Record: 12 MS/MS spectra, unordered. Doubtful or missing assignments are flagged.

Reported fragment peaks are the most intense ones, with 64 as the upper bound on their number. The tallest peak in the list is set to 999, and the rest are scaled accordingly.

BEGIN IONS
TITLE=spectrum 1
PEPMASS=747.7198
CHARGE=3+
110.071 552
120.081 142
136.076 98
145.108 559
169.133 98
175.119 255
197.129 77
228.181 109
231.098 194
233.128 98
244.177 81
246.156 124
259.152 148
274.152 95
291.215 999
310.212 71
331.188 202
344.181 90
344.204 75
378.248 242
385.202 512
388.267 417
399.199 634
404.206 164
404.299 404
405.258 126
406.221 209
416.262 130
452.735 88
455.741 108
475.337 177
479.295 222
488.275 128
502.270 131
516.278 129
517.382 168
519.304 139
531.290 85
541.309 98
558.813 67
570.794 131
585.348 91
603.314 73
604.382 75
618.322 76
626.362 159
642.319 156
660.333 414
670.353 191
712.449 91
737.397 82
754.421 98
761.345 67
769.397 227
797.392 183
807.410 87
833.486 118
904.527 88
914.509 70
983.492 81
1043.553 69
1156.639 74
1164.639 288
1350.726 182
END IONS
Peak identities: 291.22: y(1) +K[+144.1021], 378.25: y(2) +S, 479.30: y(3) +T, 626.36: y(4) +F, 754.42: y(5) +Q, 983.49: y(7) +ND, 274.15: b(1) +[+144.1021]-E, 516.28: b(3) +IE, 603.31: b(4) +S, 660.33: b(5) +G, 797.39: b(6) +H, 399.20: b(6)++, 455.74: b(7)++ +I, 737.40: y(5)-NH3, 642.32: b(5)-H2O, 570.79: b(9)-H2O++, 246.16: a(1), 769.40: a(6), 110.07: imm. H, 120.08: imm. F, 145.11: intact tag
Proposed sequence: [+144.1021]-EIESGHIFTVNDQFTSK[+144.1021] at M+1
Probability correct: 99%
Mods: an iTRAQ 4-plex tag on the N-terminus and an iTRAQ 4-plex tag on K17; Intensity explained: 47%; Neutral mass: 2240.138 Da (M+1 peak); Residues whose order the peaks leave open: I2-E3, F8-V10, N11-D12

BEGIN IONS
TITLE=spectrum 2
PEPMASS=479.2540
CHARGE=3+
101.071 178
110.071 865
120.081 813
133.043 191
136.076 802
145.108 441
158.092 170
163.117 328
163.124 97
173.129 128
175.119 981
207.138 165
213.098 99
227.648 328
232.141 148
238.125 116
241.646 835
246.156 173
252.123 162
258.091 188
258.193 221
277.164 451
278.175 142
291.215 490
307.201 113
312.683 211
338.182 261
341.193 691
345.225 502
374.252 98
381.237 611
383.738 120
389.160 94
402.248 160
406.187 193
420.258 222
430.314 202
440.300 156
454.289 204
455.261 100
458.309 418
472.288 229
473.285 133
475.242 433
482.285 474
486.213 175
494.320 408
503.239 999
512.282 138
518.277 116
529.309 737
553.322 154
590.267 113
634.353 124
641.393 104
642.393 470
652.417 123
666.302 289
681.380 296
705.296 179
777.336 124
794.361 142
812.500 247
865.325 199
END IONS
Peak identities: 175.12: y(1) +R, 246.16: y(2) +A, 406.19: y(3) +C[+57.0215], 503.24: y(4) +P, 252.12: y(4)++, 666.30: y(5) +Y, 794.36: y(6) +Q, 381.24: b(2) +[+144.1021]-VH, 494.32: b(3) +L, 641.39: b(4) +F, 158.09: y(1)-NH3, 389.16: y(3)-NH3, 486.21: y(4)-NH3, 777.34: y(6)-NH3, 101.07: imm. Q, 110.07: imm. H, 120.08: imm. F, 133.04: imm. C(cam), 136.08: imm. Y, 145.11: intact tag, 642.39: b(4) 13C
Proposed sequence: [+144.1021]-VHLFQYPC[+57.0215]AR at M+1
Probability correct: 99%
Mods: an iTRAQ 4-plex tag on the N-terminus and carbamidomethylation on C8; Intensity explained: 44%; Neutral mass: 1434.740 Da (M+1 peak); Residues whose order the peaks leave open: V1-H2

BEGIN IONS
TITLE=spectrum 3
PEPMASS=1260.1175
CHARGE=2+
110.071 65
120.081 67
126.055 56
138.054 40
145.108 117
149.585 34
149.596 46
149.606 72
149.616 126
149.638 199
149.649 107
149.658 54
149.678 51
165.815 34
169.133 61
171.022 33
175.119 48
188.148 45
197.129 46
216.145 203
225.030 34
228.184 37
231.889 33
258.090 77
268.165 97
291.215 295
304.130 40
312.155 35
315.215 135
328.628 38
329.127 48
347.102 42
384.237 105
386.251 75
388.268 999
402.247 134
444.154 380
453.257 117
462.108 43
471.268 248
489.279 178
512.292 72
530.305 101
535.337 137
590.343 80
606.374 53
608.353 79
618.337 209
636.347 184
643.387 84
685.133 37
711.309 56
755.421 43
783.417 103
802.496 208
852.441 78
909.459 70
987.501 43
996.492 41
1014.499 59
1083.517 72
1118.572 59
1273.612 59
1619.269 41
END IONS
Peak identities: 291.22: y(1) +K[+144.1021], 388.27: y(2) +P, 535.34: y(3) +F, 606.37: y(4) +A, 802.50: y(6) +PV, 216.15: b(1) +[+144.1021]-A, 315.22: b(2) +V, 402.25: b(3) +S, 489.28: b(4) +S, 636.35: b(5) +F, 783.42: b(6) +F, 1014.50: b(9) +SGS, 1273.61: b(11) +C[+57.0215]V, 384.24: b(3)-H2O, 471.27: b(4)-H2O, 618.34: b(5)-H2O, 852.44: b(7)-H2O, 909.46: b(8)-H2O, 996.49: b(9)-H2O, 608.35: a(5), 755.42: a(6), 169.13: internal VP-CO, 197.13: internal VP, 258.09: internal PC[+57.0215], 268.17: internal PVA, 312.16: internal DPV, 329.13: internal PC[+57.0215]A, 347.10: internal C[+57.0215]AD, 444.15: internal PC[+57.0215]AD, 120.08: imm. F, 145.11: intact tag
Proposed sequence: [+144.1021]-AVSSFFSGSC[+57.0215]VPC[+57.0215]ADPVAFPK[+144.1021] at M+1
Probability correct: 99%
Mods: an iTRAQ 4-plex tag on the N-terminus, carbamidomethylation on C10, carbamidomethylation on C13 and an iTRAQ 4-plex tag on K21; Intensity explained: 69%; Neutral mass: 2518.220 Da (M+1 peak); Residues whose order the peaks leave open: S7-S9, C10-V11, P12-D15, P16-V17

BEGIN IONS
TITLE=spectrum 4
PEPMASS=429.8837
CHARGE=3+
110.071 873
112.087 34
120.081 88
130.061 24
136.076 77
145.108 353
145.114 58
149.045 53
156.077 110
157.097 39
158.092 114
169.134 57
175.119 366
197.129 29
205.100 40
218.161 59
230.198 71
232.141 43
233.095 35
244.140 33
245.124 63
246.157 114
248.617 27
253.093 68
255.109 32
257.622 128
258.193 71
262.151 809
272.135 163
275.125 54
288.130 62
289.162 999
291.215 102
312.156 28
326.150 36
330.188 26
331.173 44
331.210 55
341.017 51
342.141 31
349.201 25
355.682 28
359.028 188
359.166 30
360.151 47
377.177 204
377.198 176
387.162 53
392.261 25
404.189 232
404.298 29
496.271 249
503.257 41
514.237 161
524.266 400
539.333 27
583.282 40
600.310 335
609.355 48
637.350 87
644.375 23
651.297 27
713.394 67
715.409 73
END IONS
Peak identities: 175.12: y(1) +R, 262.15: y(2) +S, 377.18: y(3) +N[+0.9840], 514.24: y(4) +H, 257.62: y(4)++, 651.30: y(5) +H, 326.15: y(5)++, 246.16: b(1) +[+144.1021]-T, 377.20: b(2) +M, 524.27: b(3) +F, 637.35: b(4) +L, 158.09: y(1)-NH3, 244.14: y(2)-H2O, 245.12: y(2)-NH3, 359.17: y(3)-H2O, 360.15: y(3)-NH3, 248.62: y(4)-H2O++, 218.16: a(1), 349.20: a(2), 496.27: a(3), 609.36: a(4), 253.09: internal HN[+0.9840], 275.13: internal HH, 110.07: imm. H, 112.09: imm. R-NH3, 120.08: imm. F, 145.11: intact tag
Proposed sequence: [+144.1021]-TMFLHHN[+0.9840]SR
Probability correct: 99%
Mods: an iTRAQ 4-plex tag on the N-terminus and deamidation on N7; Intensity explained: 57%; Neutral mass: 1286.629 Da; Residues whose order the peaks leave open: none

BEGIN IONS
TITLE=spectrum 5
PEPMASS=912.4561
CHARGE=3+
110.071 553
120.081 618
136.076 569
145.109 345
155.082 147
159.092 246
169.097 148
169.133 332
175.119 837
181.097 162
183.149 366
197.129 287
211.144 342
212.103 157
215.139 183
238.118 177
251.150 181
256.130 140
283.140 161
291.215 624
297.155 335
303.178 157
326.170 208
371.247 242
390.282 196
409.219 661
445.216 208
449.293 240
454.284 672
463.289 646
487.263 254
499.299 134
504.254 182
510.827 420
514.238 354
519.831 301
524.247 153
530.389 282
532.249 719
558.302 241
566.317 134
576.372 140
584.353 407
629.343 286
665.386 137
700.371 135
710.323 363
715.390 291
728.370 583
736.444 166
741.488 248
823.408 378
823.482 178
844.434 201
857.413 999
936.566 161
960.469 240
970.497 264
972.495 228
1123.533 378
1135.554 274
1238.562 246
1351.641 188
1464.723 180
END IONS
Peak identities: 175.12: y(1) +R, 409.22: y(3) +YA, 524.25: y(4) +D, 710.32: y(5) +W, 823.41: y(6) +L, 960.47: y(7) +H, 1123.53: y(8) +Y, 1238.56: y(9) +D, 1351.64: y(10) +L, 1464.72: y(11) +L, 445.22: b(3) +[+144.1021]-GEN, 532.25: b(4) +S, 728.37: b(6) +PV, 857.41: b(7) +E, 970.50: b(8) +I, 514.24: b(4)-H2O, 303.18: a(2), 504.25: a(4), 700.37: a(6), 169.13: internal PV-CO, 197.13: internal PV, 251.15: internal HL, 326.17: internal PVE, 110.07: imm. H, 136.08: imm. Y, 159.09: imm. W, 145.11: intact tag
Proposed sequence: [+144.1021]-GENSPVEINSVLLDYHLWDYAR at M+1
Probability correct: 90%
Also possible: [+144.1021]-GENSPVEIN[+0.9840]SVLLDYHLWDYAR - 5%
The 1 Da shift has two readings: isotope or deamidation.
Mods: an iTRAQ 4-plex tag on the N-terminus; Intensity explained: 50%; Neutral mass: 2734.346 Da (M+1 peak); Residues whose order the peaks leave open: G1-N3, P5-V6, N9-V11, Y20-A21

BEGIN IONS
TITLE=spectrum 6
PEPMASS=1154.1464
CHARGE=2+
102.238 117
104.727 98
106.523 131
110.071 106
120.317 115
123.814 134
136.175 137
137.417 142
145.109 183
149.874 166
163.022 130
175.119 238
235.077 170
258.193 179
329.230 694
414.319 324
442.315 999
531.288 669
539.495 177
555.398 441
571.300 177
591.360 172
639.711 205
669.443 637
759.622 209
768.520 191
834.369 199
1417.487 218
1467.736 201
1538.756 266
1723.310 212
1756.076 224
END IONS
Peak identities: 175.12: y(1) +R, 531.29: y(4) +LQD, 1467.74: y(12), 258.19: b(1) +[+144.1021]-L, 329.23: b(2) +A, 442.32: b(3) +L, 555.40: b(4) +L, 669.44: b(5) +N, 414.32: a(3), 110.07: imm. H, 145.11: intact tag
Proposed sequence: [+144.1021]-LALLNVATQGVHLWDLQDR at M+1
Probability correct: 99%
Mods: an iTRAQ 4-plex tag on the N-terminus; Intensity explained: 57%; Neutral mass: 2306.278 Da (M+1 peak); Residues whose order the peaks leave open: V6-A7, T8-D15, L16-D18

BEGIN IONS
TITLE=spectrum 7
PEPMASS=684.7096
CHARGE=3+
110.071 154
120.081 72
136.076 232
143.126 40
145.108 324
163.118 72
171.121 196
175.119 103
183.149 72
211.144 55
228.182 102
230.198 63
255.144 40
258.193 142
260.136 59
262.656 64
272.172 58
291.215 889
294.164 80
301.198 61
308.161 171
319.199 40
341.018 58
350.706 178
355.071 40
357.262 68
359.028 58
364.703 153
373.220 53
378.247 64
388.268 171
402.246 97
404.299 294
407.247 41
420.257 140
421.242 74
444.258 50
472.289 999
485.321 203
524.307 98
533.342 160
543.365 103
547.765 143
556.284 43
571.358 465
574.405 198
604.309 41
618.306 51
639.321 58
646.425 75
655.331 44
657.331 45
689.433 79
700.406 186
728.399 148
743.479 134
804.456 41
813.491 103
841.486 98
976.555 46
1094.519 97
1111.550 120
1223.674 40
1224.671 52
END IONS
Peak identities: 291.22: y(1) +K[+144.1021], 404.30: y(2) +I, 574.41: y(4) +GI, 689.43: y(5) +N[+0.9840], 804.46: y(6) +D, 308.16: b(4)++, 728.40: b(5) +I, 364.70: b(5)++, 841.49: b(6) +I, 421.24: b(6)++, 700.41: a(5), 813.49: a(6), 136.08: imm. Y, 145.11: intact tag
Proposed sequence: [+144.1021]-RGPC[+57.0215]IIYNEDN[+0.9840]GIIK[+144.1021] at M+1
Probability correct: 85%
Mods: an iTRAQ 4-plex tag on the N-terminus, carbamidomethylation on C4, deamidation on N11 and an iTRAQ 4-plex tag on K15; Intensity explained: 35%; Neutral mass: 2051.107 Da (M+1 peak); Residues whose order the peaks leave open: R1-C4, Y7-E9, G12-I13

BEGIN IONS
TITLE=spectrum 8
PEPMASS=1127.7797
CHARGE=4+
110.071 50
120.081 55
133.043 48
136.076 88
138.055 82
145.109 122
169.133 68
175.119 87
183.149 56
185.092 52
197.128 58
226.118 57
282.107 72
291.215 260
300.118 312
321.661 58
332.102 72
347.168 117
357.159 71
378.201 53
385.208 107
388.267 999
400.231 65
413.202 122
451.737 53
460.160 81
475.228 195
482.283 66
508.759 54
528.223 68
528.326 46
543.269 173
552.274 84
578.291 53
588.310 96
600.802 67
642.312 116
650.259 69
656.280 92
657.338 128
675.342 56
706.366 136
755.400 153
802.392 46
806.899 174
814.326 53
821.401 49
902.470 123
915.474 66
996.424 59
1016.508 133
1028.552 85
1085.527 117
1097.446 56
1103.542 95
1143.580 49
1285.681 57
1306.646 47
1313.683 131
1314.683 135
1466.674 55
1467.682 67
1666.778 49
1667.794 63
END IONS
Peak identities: 291.22: y(1) +K[+144.1021], 388.27: y(2) +P, 706.37: y(5) +C[+57.0215]GT, 821.40: y(6) +D, 482.28: b(3) +[+144.1021]-LSH, 642.31: b(4) +C[+57.0215], 321.66: b(4)++, 755.40: b(5) +L, 378.20: b(5)++, 902.47: b(6) +F, 451.74: b(6)++, 1016.51: b(7) +N, 508.76: b(7)++, 1103.54: b(8) +S, 552.27: b(8)++, 600.80: b(9)++ +P, 1313.68: b(10) +L, 657.34: b(10)++, 806.90: b(13)++ +PSD, 528.33: y(4)-H2O, 1085.53: b(8)-H2O, 543.27: b(8)-H2O++, 1285.68: a(10), 169.13: internal PV-CO, 185.09: internal SP, 197.13: internal PV, 282.11: internal PSD-H2O, 300.12: internal PSD, 332.10: internal C[+57.0215]GN, 357.16: internal PVC[+57.0215], 385.21: internal STPV, 413.20: internal LPSD, 460.16: internal C[+57.0215]GNQ, 528.22: internal PVC[+57.0215]GN, 656.28: internal PVC[+57.0215]GNQ, 110.07: imm. H, 120.08: imm. F, 133.04: imm. C(cam), 145.11: intact tag, 1314.68: b(10) 13C
Proposed sequence: [+144.1021]-LSHC[+57.0215]LFNSPLPSDIISTPVC[+57.0215]GNQLLEMNEDC[+57.0215]DC[+57.0215]GTPK[+144.1021] at M+1
Probability correct: 80%
Neutral mass: 4507.090 Da (M+1 peak)

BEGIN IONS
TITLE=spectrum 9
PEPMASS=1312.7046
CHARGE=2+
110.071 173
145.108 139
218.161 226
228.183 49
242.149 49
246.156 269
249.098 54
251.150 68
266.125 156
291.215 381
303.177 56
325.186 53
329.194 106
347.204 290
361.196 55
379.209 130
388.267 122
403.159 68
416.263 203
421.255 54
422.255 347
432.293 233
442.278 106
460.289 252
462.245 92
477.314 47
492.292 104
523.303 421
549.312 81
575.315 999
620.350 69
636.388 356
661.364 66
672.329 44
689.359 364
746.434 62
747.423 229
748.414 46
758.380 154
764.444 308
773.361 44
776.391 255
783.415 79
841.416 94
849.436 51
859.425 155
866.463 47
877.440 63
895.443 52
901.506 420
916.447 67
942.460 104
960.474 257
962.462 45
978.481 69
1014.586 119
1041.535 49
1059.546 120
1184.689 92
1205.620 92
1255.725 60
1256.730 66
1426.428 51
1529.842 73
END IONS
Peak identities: 291.22: y(1) +K[+144.1021], 422.26: y(2) +M, 523.30: y(3) +T, 636.39: y(4) +L, 764.44: y(5) +Q, 901.51: y(6) +H, 1014.59: y(7) +L, 1184.69: y(9) +GL, 1255.73: y(10) +A, 246.16: b(1) +[+144.1021]-T, 347.20: b(2) +T, 460.29: b(3) +L, 575.32: b(4) +D, 689.36: b(5) +N, 776.39: b(6) +S, 877.44: b(7) +T, 978.48: b(8) +T, 1205.62: b(10) +VQ, 746.43: y(5)-H2O, 747.42: y(5)-NH3, 1529.84: y(12)-NH3, 329.19: b(2)-H2O, 442.28: b(3)-H2O, 672.33: b(5)-NH3, 758.38: b(6)-H2O, 859.43: b(7)-H2O, 960.47: b(8)-H2O, 1059.55: b(9)-H2O, 218.16: a(1), 432.29: a(3), 661.36: a(5), 242.15: internal QL, 251.15: internal LH, 266.13: internal HQ, 379.21: internal LHQ, 421.26: internal GLLH, 492.29: internal LLHQ, 110.07: imm. H, 145.11: intact tag, 1256.73: y(10) 13C
Proposed sequence: [+144.1021]-TTLDNSTTVQYAGLLHQLTMK[+144.1021] at M+1
Probability correct: 99%
Mods: an iTRAQ 4-plex tag on the N-terminus and an iTRAQ 4-plex tag on K21; Intensity explained: 83%; Neutral mass: 2623.395 Da (M+1 peak); Residues whose order the peaks leave open: V9-Q10, G13-L14

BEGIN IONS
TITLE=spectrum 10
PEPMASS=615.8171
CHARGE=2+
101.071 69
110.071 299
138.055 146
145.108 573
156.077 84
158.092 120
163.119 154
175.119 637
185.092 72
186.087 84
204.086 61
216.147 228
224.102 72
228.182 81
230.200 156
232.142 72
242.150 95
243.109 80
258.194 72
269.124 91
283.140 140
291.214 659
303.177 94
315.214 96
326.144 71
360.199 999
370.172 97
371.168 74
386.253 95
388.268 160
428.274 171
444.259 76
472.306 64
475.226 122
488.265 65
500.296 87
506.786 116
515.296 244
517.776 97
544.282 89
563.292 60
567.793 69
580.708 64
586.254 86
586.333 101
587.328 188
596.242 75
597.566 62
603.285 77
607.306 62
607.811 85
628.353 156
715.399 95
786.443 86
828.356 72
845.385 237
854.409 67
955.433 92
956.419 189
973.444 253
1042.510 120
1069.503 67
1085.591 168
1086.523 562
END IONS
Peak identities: 175.12: y(1) +R, 303.18: y(2) +Q, 360.20: y(3) +G, 475.23: y(4) +N[+0.9840], 603.29: y(5) +Q, 845.39: y(7) +NQ, 973.44: y(8) +Q, 258.19: b(1) +[+144.1021]-L, 386.25: b(2) +Q, 500.30: b(3) +N, 628.35: b(4) +Q, 158.09: y(1)-NH3, 586.25: y(5)-NH3, 828.36: y(7)-NH3, 956.42: y(8)-NH3, 854.41: b(6)-NH3, 230.20: a(1), 607.31: precursor-NH3++, 371.17: internal QNQ, 101.07: imm. Q, 145.11: intact tag, 607.81: precursor-NH3++ 13C
Proposed sequence: [+144.1021]-LQNQQN[+0.9840]GQR
Probability correct: 99%
Mods: an iTRAQ 4-plex tag on the N-terminus and deamidation on N6; Intensity explained: 44%; Neutral mass: 1229.620 Da; Residues whose order the peaks leave open: none

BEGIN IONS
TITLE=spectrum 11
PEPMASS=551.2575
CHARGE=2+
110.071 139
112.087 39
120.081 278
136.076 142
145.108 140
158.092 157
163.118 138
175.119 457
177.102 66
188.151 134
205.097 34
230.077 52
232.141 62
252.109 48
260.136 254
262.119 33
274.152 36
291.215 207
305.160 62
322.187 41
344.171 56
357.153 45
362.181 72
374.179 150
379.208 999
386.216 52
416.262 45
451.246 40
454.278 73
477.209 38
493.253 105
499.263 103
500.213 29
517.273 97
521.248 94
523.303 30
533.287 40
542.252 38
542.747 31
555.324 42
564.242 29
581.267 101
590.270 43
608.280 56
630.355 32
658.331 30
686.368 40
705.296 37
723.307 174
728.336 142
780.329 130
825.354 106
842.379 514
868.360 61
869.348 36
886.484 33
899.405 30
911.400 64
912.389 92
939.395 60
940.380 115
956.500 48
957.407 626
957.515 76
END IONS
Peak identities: 175.12: y(1) +R, 322.19: y(2) +F, 379.21: y(3) +G, 581.27: y(5) +SD, 728.34: y(6) +F, 842.38: y(7) +N, 260.14: b(1) +[+144.1021]-N[+0.9840], 374.18: b(2) +N, 521.25: b(3) +F, 608.28: b(4) +S, 723.31: b(5) +D, 780.33: b(6) +G, 158.09: y(1)-NH3, 305.16: y(2)-NH3, 362.18: y(3)-NH3, 477.21: y(4)-NH3, 564.24: y(5)-NH3, 825.35: y(7)-NH3, 357.15: b(2)-NH3, 590.27: b(4)-H2O, 705.30: b(5)-H2O, 232.14: a(1), 493.25: a(3), 542.25: precursor-H2O++, 542.75: precursor-NH3++, 177.10: internal GF-CO, 205.10: internal GF, 262.12: internal NF, 112.09: imm. R-NH3, 120.08: imm. F, 145.11: intact tag
Proposed sequence: [+144.1021]-N[+0.9840]NFSDGFR
Probability correct: 99%
Mods: an iTRAQ 4-plex tag on the N-terminus and deamidation on N1; Intensity explained: 61%; Neutral mass: 1100.500 Da; Residues whose order the peaks leave open: none

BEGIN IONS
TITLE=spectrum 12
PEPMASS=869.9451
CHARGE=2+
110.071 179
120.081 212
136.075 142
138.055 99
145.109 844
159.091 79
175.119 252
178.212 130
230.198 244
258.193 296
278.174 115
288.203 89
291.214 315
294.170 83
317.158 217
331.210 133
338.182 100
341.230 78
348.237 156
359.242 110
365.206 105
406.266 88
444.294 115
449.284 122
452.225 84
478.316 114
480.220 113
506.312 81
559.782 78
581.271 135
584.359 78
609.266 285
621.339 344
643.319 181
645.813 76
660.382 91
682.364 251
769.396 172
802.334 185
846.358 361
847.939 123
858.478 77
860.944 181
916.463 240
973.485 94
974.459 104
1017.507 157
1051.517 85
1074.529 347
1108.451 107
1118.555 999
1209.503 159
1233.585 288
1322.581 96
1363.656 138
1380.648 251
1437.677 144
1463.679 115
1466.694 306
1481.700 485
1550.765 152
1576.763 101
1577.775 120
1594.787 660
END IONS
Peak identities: none made
Proposed sequence: unidentified
Neutral mass: 1737.876 Da

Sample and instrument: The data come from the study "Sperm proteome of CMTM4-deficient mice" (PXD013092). Origin (species): Mus musculus. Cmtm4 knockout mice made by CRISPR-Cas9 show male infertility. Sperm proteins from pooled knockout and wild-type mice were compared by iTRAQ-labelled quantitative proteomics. Protein cleavage by trypsin. The spectra were recorded on Q Exactive.